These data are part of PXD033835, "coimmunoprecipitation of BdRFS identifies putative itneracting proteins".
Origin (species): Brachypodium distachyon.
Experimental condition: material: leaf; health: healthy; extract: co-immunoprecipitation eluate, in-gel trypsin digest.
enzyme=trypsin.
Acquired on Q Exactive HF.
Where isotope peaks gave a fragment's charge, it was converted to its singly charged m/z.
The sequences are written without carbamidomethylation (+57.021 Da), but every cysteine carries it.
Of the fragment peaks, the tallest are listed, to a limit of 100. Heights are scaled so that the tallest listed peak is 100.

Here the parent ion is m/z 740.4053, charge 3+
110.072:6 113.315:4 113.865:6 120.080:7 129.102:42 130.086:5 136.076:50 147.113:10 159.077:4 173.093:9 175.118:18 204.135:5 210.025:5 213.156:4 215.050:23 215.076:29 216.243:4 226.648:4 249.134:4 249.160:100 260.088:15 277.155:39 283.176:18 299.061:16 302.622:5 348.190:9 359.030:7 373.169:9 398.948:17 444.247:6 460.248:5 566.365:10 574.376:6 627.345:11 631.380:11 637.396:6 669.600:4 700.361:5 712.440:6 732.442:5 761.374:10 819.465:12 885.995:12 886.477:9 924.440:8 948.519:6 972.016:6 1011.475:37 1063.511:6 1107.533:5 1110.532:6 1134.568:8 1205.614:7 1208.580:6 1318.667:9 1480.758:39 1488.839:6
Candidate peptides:
- YIATPGKGILAADESTGTIGKR | confident
Modified residues: none
Theoretical neutral mass: 2218.1957 Da
Bonds covered: 11 of 21
From protein: Fructose-bisphosphate aldolase (LOC100832935, I1GXE4)
Location: 18-39
Organism: Brachypodium distachyon
Precursor neutral mass: 2218.194 Da
Order not fixed by the main ion series: Y1-I2, P5-L10, A12-D13, T18-K21
Fragment annotation:
y1 +R: 175.118
y5: 574.376
y6 +G: 631.380
y7 +T: 732.442
y8 +S: 819.465
y9 +E: 948.519
y11 +AD: 1134.568
y12 +A: 1205.614
y18(2+): 885.995
y20(2+) +AT: 972.016
b2 +YI: 277.155
b3 +A: 348.190
b13-H2O(2+): 627.345
a2: 249.160
TG internal: 159.077
AT internal: 173.093
PGK internal: 283.176
PGKGIL internal: 566.365
imm(Y): 136.076